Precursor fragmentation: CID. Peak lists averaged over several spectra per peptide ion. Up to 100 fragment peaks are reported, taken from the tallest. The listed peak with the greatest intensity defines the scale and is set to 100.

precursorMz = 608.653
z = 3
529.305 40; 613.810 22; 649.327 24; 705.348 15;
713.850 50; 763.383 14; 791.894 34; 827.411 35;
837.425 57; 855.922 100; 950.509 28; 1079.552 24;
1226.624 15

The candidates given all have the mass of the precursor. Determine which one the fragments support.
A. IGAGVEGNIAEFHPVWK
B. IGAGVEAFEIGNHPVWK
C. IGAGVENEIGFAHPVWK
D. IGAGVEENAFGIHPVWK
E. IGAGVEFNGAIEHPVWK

IGAGVEAFEIGNHPVWK, choice B.

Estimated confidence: secure, 99%
Identified fragments: {"529.305": "y4", "613.810": "y10^2+", "649.327": "y11^2+", "713.850": "y12^2+", "763.383": "y13^2+", "791.894": "y14^2+", "827.411": "y15^2+", "837.425": "y7", "855.922": "y16^2+", "950.509": "y8", "1079.552": "y9", "1226.624": "y10"}